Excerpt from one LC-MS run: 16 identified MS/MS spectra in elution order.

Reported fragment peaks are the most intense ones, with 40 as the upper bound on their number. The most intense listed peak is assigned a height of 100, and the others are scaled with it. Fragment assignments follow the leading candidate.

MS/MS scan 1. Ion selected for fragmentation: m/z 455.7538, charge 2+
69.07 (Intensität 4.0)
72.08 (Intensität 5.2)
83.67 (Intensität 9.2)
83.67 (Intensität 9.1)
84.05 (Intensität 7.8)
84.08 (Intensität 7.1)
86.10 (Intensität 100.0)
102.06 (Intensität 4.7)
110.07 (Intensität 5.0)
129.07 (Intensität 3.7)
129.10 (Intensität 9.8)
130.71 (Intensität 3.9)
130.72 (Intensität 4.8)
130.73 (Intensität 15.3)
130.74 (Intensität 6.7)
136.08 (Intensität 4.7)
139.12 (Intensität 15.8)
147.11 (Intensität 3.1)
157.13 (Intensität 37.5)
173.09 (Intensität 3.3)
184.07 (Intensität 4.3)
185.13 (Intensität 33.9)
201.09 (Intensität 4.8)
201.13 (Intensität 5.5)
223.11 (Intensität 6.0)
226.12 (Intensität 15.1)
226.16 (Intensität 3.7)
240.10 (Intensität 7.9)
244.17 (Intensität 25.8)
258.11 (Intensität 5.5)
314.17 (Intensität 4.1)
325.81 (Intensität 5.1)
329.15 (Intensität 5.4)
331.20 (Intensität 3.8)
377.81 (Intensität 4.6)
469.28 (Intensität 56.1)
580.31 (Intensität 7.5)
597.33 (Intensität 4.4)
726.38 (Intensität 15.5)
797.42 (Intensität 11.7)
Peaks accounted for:
147.11: y1
244.17: y2
469.28: y4
597.33: y5
726.38: y6
797.42: y7
185.13: b2
314.17: b3
129.10: y1-H2O
226.16: y2-H2O
580.31: y5-NH3
157.13: a2
173.09: int AE-CO
201.09: int AE
226.12: int QP
240.10: int EQ-H2O
258.11: int EQ
329.15: int AEQ
84.05: imm(E-H2O)
84.08: imm(K-NH3)
86.10: imm(L/I)
102.06: imm(E)
Top hit: IAEQPQPK, secure
Mass error: +1.2 ppm
Bonds covered: 6 of 7
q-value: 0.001
Order not shown by the fragments: P5-Q6

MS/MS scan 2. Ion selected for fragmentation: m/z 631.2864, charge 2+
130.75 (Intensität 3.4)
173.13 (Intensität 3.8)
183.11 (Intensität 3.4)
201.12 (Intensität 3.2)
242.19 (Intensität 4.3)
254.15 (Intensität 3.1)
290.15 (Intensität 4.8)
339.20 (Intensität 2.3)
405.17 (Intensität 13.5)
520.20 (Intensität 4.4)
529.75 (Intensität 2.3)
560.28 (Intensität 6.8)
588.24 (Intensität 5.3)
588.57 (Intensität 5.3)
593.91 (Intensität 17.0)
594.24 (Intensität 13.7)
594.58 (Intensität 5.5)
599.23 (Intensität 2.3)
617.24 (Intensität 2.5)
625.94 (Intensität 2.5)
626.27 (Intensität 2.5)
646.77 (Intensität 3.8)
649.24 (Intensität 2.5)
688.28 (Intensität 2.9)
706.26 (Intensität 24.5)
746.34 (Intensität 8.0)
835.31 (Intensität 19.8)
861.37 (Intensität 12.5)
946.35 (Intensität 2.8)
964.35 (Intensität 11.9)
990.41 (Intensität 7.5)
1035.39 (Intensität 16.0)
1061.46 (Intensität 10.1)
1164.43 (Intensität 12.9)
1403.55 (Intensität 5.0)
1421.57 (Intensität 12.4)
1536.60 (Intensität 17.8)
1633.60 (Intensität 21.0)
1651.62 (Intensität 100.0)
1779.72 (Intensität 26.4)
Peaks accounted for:
560.28: y6
746.34: y8
861.37: y9
990.41: y10
1061.46: y11
201.12: b2
183.11: b2-H2O
254.15: b3-H2O
173.13: a2
Top hit: VTAEDGEGAGEAR, probable
Mass error: +0.0 ppm
Bonds covered: 5 of 12
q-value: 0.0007
Order not shown by the fragments: V1-T2, G6-E7, G8-R13
Likely interfering peptide: IKDDEKEAEEGEDDRD/3 at m/z 631.60, with b2 242.19, y2 290.15, y3 405.17, y4 520.20, y5 649.24, y6 706.26, y7 835.31, y8 964.35, y9 1035.39, y10 1164.43, y12 1421.57, y13 1536.60, y14 1651.62, y15 1779.72

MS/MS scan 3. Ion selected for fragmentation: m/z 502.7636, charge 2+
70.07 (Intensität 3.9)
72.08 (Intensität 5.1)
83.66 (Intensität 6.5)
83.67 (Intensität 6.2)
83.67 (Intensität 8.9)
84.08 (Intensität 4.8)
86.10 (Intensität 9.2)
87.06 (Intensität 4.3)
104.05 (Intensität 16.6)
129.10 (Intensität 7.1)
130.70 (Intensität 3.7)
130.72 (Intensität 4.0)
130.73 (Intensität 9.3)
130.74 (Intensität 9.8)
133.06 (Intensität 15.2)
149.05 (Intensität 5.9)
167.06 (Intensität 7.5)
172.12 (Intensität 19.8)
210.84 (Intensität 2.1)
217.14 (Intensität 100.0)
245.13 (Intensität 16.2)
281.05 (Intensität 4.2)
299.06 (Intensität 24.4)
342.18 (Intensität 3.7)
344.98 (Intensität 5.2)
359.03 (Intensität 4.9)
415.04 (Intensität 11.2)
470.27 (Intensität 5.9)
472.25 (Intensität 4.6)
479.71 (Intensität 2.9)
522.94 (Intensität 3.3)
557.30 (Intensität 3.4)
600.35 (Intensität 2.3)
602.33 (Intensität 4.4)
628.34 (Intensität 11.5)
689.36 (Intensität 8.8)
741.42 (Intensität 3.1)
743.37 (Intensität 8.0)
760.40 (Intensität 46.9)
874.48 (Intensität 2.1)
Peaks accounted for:
133.06: y1
602.33: y6
689.36: y7
760.40: y8
245.13: b2
743.37: y8-NH3
217.14: a2
342.18: int GQGV
72.08: imm(V)
84.08: imm(K-NH3)
86.10: imm(L/I)
87.06: imm(N)
104.05: imm(M)
Top hit: MIASKGQGVN, probable
Mass error: +0.6 ppm
Bonds covered: 4 of 9
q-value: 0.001
Order not shown by the fragments: M1-I2, K5-V9

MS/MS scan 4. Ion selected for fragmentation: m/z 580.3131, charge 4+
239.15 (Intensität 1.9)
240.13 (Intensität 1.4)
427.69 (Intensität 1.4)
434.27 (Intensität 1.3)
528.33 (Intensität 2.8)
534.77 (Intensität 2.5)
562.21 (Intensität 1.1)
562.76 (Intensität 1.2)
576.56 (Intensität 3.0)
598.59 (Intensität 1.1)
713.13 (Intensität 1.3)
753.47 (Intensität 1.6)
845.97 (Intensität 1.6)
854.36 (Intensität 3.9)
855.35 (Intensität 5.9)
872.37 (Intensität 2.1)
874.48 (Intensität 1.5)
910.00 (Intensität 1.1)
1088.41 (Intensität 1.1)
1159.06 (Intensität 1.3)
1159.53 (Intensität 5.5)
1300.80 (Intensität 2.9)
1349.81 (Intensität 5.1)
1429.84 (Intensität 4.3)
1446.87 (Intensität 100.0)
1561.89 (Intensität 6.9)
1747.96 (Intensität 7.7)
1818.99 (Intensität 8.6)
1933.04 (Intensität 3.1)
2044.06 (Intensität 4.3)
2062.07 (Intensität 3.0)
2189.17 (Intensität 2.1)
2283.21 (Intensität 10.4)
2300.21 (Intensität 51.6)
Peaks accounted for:
528.33: y4
753.47: y6
1349.81: y12
1446.87: y13
1561.89: y14
845.97: y15++
1747.96: y16
874.48: y16++
1818.99: y17
910.00: y17++
1933.04: y18
2062.07: y19
872.37: b8
2044.06: b19
1429.84: y13-NH3
239.15: b2-H2O
240.13: b2-NH3
854.36: b8-H2O
855.35: b8-NH3
427.69: b8-H2O++
Top hit: QKENAGEDPGLARQAPKPRKQ, secure
Mass error: -0.8 ppm
Bonds covered: 11 of 20
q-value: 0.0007
Order not shown by the fragments: Q1-K2, G10-A15, P16-K17, P18-R19, K20-Q21

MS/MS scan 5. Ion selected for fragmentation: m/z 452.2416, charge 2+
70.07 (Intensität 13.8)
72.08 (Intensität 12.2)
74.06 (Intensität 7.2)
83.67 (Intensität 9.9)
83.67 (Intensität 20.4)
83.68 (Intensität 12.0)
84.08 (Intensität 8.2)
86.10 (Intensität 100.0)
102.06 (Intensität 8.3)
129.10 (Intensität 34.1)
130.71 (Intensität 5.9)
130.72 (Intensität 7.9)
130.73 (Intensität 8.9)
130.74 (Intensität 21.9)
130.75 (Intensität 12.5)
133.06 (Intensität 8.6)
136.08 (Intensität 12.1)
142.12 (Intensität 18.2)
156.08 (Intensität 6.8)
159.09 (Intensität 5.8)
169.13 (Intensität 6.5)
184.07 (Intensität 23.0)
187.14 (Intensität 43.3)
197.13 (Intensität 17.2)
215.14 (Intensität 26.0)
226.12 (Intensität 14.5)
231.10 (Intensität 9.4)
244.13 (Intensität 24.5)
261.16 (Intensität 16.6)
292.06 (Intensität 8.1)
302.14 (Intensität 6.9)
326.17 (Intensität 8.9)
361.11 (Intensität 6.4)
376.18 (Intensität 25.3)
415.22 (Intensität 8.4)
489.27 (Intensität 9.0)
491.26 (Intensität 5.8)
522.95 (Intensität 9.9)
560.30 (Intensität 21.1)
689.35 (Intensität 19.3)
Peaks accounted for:
133.06: y1
261.16: y2
376.18: y3
489.27: y4
560.30: y5
689.35: y6
215.14: b2
415.22: b4
244.13: y2-NH3
197.13: b2-H2O
326.17: b3-H2O
187.14: a2
231.10: int TE
302.14: int TEA
74.06: imm(T)
84.08: imm(K-NH3)
86.10: imm(L/I)
102.06: imm(E)
Top hit: LTEAIDKN, secure
Mass error: -2.5 ppm
Bonds covered: 6 of 7
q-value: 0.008
Order not shown by the fragments: L1-T2

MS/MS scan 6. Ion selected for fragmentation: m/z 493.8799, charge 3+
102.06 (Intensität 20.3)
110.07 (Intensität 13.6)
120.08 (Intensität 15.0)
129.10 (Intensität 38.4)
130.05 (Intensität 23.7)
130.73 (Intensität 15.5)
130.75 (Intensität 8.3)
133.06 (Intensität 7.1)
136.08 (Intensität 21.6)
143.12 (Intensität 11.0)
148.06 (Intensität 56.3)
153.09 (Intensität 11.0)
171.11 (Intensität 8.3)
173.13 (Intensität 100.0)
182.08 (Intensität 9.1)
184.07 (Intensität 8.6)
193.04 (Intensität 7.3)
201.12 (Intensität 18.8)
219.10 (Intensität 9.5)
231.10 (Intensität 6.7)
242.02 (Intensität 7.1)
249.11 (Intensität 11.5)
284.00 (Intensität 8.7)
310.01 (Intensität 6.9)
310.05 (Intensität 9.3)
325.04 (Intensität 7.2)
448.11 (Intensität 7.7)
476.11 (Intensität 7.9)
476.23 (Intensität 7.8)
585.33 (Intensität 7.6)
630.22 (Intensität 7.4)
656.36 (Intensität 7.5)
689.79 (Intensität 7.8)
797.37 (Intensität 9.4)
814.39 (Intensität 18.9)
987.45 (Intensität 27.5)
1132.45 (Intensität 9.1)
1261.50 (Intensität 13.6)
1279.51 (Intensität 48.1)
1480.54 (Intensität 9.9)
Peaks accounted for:
148.06: y1
219.10: y2
797.37: y7
1279.51: y11
689.79: y12++
201.12: b2
130.05: y1-H2O
1261.50: y11-H2O
173.13: a2
102.06: imm(E)
110.07: imm(H)
120.08: imm(F)
Top hit: TVDDDHFKSTDAE, probable
Mass error: +1.2 ppm
Bonds covered: 5 of 12
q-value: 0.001
Order not shown by the fragments: D3-H6, F7-D11

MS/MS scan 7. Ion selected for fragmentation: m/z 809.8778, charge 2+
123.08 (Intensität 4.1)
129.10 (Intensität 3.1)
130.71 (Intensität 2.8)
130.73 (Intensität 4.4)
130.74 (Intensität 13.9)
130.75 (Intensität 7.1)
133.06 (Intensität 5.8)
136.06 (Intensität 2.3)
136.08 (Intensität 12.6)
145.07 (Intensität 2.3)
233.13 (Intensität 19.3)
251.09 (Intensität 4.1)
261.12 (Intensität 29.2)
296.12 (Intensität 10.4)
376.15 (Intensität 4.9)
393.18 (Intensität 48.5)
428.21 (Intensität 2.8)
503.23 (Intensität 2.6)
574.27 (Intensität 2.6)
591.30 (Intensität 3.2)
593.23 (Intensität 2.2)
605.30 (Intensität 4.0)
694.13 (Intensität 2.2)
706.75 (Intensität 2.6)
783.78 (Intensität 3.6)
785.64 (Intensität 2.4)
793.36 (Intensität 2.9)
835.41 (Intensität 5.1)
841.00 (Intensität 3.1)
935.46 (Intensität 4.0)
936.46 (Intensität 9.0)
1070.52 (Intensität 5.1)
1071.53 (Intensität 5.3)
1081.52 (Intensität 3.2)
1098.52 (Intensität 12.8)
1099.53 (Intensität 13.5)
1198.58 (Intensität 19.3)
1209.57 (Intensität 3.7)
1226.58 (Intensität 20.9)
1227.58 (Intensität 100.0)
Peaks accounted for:
133.06: y1
296.12: y2
393.18: y3
605.30: b5
935.46: b8
1098.52: b9
1226.58: b10
376.15: y3-NH3
503.23: y4-H2O
1070.52: a9
1198.58: a10
136.08: imm(Y)
1071.53: a9 M+1
1099.53: b9 M+1
Top hit: VYRADTQTYQPYN, secure
Mass error: -0.8 ppm
Bonds covered: 6 of 12
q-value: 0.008
Order not shown by the fragments: V1-D5, T6-T8

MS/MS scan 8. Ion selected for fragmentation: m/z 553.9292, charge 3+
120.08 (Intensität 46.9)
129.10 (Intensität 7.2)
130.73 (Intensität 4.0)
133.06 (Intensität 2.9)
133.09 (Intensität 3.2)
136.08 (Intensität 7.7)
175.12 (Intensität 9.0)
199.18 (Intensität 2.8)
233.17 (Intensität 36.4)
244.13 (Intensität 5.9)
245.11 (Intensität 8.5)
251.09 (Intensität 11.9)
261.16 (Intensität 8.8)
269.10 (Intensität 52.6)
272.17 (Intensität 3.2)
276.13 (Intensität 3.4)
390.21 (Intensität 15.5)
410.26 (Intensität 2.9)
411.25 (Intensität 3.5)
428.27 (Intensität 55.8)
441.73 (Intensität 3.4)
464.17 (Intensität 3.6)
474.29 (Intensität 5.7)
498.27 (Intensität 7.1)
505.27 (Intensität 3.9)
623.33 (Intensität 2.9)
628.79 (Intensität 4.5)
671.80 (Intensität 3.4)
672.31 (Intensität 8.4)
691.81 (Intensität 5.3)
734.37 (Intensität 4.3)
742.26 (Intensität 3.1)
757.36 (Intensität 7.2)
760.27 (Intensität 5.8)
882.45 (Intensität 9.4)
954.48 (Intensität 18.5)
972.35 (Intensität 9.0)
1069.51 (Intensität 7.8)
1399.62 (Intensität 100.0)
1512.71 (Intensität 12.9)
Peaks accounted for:
175.12: y1
428.27: y3
954.48: y9
1069.51: y10
671.80: y13++
1399.62: y14
1512.71: y15
261.16: b2
410.26: y3-H2O
411.25: y3-NH3
623.33: y5-NH3
233.17: a2
120.08: imm(F)
Top hit: FLGSGEDGEGAPDPRR, probable
Mass error: +0.5 ppm
Bonds covered: 7 of 15
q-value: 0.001
Order not shown by the fragments: S4-E6, G8-D13, P14-R15

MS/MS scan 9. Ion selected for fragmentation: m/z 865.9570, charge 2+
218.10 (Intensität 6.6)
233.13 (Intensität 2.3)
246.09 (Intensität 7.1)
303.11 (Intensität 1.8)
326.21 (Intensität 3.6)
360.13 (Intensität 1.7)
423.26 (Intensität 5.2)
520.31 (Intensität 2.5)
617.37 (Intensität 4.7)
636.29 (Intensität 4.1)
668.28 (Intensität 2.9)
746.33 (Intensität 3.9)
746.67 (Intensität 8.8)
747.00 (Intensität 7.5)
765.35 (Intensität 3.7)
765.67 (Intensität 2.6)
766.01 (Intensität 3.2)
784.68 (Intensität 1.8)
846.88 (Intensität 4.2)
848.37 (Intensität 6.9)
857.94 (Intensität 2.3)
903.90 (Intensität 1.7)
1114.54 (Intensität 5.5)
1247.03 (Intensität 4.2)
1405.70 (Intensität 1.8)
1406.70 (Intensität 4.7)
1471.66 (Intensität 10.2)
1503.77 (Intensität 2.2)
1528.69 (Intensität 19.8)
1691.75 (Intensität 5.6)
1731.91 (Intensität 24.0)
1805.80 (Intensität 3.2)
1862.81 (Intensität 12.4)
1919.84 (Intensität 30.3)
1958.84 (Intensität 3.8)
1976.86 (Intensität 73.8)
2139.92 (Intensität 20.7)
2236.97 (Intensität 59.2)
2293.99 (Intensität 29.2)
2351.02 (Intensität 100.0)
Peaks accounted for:
326.21: y3
423.26: y4
520.31: y5
617.37: y6
1503.77: y14
1114.54: b10
1405.70: b13
Top hit: NLKESNKGNEPPPPPL, probable
Mass error: -0.3 ppm
Bonds covered: 5 of 15
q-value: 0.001
Order not shown by the fragments: N1-L2, K3-E10, P14-L16

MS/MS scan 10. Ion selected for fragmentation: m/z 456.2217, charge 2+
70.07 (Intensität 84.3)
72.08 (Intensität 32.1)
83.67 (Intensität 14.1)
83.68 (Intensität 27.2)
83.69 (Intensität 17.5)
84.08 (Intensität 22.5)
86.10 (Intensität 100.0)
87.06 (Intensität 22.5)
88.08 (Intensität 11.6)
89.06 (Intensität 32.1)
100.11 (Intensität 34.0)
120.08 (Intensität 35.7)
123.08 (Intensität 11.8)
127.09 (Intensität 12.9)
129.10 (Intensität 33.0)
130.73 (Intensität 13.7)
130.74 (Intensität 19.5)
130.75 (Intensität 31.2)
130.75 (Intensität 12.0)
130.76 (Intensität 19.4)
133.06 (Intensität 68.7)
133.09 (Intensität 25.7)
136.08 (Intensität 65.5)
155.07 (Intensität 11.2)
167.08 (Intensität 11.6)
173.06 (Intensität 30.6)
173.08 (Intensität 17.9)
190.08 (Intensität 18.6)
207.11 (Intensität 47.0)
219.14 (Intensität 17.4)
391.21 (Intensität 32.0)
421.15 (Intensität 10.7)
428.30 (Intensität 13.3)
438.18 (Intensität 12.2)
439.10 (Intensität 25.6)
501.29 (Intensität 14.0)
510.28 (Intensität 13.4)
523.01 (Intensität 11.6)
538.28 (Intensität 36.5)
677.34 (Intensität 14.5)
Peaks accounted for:
133.06: y1
190.08: y2
677.34: y6
391.21: b3
538.28: b4
173.06: y2-NH3
207.11: a2
510.28: a4
70.07: imm(P)
87.06: imm(N)
120.08: imm(F)
Top hit: SFRFPSGN, secure
Mass error: -1.0 ppm
Bonds covered: 5 of 7
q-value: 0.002
Order not shown by the fragments: S1-F2, P5-S6

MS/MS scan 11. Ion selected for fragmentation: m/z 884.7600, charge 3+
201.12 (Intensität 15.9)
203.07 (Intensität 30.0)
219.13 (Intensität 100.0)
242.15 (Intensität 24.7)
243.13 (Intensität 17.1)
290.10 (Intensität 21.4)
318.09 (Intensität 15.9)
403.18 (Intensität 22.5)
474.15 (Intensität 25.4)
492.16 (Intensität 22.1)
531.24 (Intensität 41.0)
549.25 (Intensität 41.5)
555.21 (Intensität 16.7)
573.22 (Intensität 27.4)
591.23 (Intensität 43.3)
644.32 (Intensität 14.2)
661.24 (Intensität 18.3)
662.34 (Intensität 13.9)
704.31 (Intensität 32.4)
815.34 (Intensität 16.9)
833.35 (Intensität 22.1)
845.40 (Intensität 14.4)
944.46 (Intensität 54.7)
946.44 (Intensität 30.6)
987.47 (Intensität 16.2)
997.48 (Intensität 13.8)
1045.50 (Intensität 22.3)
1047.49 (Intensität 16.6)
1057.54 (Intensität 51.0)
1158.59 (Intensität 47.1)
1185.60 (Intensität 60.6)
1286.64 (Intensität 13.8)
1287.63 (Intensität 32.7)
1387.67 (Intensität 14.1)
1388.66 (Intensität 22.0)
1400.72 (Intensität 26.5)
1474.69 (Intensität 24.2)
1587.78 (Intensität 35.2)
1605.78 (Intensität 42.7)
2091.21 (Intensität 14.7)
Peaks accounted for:
219.13: y2
549.25: y5
662.34: y6
1605.78: y14
492.16: b5
591.23: b6
704.31: b7
833.35: b8
946.44: b9
1047.49: b10
201.12: y2-H2O
403.18: y4-H2O
531.24: y5-H2O
644.32: y6-H2O
1587.78: y14-H2O
474.15: b5-H2O
573.22: b6-H2O
815.34: b8-H2O
987.47: b18-NH3++
203.07: int SD
242.15: int IQ
243.13: int IE
290.10: int SSD
318.09: int SDD
Top hit: SSSDDVIELTPSNFNREVIQSDSL, probable
Mass error: +0.7 ppm
Bonds covered: 9 of 23
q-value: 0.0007
Order not shown by the fragments: S1-D5, P11-V18, Q20-D22, S23-L24

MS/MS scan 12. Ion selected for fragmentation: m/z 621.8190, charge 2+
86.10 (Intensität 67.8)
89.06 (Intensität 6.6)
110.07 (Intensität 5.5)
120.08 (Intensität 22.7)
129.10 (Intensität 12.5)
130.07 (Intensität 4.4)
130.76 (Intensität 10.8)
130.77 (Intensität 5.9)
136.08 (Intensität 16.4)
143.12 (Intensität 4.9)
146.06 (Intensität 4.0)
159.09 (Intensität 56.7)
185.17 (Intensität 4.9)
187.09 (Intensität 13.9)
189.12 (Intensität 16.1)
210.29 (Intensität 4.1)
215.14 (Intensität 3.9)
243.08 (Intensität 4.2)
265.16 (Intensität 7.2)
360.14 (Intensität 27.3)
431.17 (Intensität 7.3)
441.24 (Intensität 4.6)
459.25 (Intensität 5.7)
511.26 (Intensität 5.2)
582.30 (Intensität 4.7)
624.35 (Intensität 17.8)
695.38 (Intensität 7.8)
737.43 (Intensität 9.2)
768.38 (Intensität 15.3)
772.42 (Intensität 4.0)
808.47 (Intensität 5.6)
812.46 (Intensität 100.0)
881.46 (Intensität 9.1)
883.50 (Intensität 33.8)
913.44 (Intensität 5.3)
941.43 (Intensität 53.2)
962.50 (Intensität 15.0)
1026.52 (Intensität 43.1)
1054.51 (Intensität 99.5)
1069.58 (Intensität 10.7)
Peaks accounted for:
189.12: y2
812.46: y7
883.50: y8
1069.58: y9
360.14: b2
431.17: b3
941.43: b7
1054.51: b8
146.06: a1
913.44: a7
1026.52: a8
511.26: int PREQ
624.35: int PREQL
737.43: int PREQLL
86.10: imm(L/I)
159.09: imm(W)
Top hit: (ac)-MWAPREQLLG, secure
Mass error: +0.6 ppm
Bonds covered: 5 of 9
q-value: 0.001
Order not shown by the fragments: P4-Q7, L9-G10

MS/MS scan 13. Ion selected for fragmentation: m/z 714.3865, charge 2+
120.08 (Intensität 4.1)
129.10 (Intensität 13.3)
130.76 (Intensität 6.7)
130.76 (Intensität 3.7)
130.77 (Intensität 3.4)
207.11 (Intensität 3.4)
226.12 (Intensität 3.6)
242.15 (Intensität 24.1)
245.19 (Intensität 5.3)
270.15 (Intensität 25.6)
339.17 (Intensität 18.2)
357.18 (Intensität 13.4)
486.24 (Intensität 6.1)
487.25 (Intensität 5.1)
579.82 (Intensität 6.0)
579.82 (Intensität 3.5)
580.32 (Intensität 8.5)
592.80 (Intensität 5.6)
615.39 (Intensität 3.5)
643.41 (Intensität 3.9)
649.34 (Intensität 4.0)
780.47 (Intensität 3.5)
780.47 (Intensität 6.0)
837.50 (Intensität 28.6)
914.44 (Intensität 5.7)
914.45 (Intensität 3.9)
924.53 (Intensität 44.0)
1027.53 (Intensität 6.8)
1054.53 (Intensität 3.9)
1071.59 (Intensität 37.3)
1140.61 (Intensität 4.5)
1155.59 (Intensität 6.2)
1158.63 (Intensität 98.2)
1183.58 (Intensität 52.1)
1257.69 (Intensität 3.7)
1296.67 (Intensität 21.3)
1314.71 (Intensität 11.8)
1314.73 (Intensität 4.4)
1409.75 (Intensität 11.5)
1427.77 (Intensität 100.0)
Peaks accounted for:
245.19: y2
643.41: y5
780.47: y6
837.50: y7
924.53: y8
1071.59: y9
1158.63: y10
579.82: y10++
1257.69: y11
1314.71: y12
270.15: b3
357.18: b4
1183.58: b11
1296.67: b12
1140.61: y10-H2O
339.17: b4-H2O
486.24: b5-H2O
242.15: a3
1155.59: a11
1427.77: prec
120.08: imm(F)
580.32: y10++ M+1
Top hit: (ac)-AGVSFSGHRLELL, secure
Mass error: +1.1 ppm
Bonds covered: 10 of 12
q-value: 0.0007
Order not shown by the fragments: R9-E11

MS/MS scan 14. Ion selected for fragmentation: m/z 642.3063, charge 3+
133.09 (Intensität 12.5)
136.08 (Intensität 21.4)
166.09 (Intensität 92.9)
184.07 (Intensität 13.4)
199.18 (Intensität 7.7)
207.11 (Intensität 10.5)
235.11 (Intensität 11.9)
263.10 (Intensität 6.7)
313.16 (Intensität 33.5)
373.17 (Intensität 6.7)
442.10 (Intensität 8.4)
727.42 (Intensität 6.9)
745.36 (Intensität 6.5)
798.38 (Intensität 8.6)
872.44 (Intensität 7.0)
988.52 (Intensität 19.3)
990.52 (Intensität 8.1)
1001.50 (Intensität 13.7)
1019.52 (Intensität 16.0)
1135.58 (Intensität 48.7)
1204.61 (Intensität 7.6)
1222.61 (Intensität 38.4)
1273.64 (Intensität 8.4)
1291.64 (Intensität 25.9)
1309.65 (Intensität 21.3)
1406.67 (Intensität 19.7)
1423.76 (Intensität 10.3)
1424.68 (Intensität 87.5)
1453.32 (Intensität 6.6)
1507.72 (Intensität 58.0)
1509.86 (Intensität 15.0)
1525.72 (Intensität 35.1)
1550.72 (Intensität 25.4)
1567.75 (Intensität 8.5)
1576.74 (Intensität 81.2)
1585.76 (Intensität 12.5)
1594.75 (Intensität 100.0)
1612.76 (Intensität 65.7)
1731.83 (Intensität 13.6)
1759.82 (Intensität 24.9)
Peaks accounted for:
166.09: y1
313.16: y2
373.17: b3
988.52: b9
1135.58: b10
1222.61: b11
1309.65: b12
1424.68: b13
1525.72: b14
1612.76: b15
1759.82: b16
1204.61: b11-H2O
1291.64: b12-H2O
1406.67: b13-H2O
1507.72: b14-H2O
1594.75: b15-H2O
1731.83: a16
207.11: int FS-CO
235.11: int FS
263.10: int DF
Top hit: KEDFRLAGAFSSDTSFF, secure
Mass error: -1.7 ppm
Bonds covered: 9 of 16
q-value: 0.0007
Order not shown by the fragments: K1-D3, F4-A9

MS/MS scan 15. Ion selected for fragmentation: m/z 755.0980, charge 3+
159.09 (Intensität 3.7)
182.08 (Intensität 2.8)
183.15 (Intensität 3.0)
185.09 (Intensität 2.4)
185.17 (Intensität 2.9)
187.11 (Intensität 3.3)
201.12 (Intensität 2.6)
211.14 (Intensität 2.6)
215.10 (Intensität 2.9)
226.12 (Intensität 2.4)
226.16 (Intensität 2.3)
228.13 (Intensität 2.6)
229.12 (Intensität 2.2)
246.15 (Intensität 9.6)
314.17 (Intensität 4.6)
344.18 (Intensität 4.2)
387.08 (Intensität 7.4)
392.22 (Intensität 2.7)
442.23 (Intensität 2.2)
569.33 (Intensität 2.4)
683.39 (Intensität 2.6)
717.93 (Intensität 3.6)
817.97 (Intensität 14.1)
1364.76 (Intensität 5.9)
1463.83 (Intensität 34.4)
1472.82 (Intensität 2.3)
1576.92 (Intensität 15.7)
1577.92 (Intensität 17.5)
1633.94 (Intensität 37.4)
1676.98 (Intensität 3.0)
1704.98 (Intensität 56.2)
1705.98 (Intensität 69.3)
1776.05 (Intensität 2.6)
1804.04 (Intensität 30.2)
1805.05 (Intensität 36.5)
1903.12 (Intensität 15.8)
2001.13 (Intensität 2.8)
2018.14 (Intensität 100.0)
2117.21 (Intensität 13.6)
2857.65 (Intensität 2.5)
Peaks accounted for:
246.15: y2
185.09: b2
1364.76: b15
1463.83: b16
1576.92: b17
1633.94: b18
1704.98: b19
1804.04: b20
1903.12: b21
2018.14: b22
2117.21: b23
228.13: y2-H2O
229.12: y2-NH3
442.23: y4-H2O
1676.98: a19
1776.05: a20
187.11: int VD-CO
215.10: int VD
226.16: int PK
314.17: int VVD
1577.92: b17 M+1
1705.98: b19 M+1
1805.05: b20 M+1
Top hit: SPSPKAGAATGRIVAVIGAVVDVQ, probable
Mass error: +1.1 ppm
Bonds covered: 10 of 23
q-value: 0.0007
Order not shown by the fragments: S1-P2, S3-A15

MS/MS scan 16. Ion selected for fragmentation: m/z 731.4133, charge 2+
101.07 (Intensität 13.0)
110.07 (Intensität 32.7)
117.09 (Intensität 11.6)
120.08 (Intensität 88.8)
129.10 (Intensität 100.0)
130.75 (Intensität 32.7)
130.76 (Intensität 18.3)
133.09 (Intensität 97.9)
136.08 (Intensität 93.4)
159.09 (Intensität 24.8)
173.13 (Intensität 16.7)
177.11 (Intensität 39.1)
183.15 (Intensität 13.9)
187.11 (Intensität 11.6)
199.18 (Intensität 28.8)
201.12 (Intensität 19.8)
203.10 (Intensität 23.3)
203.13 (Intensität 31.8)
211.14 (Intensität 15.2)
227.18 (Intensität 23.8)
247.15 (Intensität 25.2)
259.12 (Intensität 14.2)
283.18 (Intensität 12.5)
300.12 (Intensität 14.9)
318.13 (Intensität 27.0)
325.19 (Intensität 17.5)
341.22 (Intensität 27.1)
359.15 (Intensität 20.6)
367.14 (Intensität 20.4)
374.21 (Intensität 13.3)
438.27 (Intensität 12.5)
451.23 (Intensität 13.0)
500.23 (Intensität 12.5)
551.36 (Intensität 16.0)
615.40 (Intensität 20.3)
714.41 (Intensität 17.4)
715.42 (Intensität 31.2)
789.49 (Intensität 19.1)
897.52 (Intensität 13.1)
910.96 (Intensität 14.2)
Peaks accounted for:
227.18: b2
341.22: b3
438.27: b4
551.36: b5
714.41: b6
199.18: a2
300.12: int TTD-H2O
318.13: int TTD
325.19: int LNP
374.21: int PIY
136.08: imm(Y)
Top hit: ILNPIYSITTDVL, probable
Mass error: -0.4 ppm
Bonds covered: 5 of 12
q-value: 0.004
Order not shown by the fragments: S7-L13

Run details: The sample material stems from Homo sapiens. The study profiles MHC class I-presented peptides of human induced pluripotent stem cells to find pluripotency-associated peptides that could serve as shared tumor-specific antigens. Three iPSC lines were analysed either untreated or after interferon gamma treatment to raise MHC-I levels, each in two technical injections. Recorded for this sample: strain: Fibro-iPSC; material: cells; treatment: untreated; extract: MHC class I immunoprecipitation (W6/32). The peptides were not produced by a protease digestion step. Spectra from Q Exactive HF.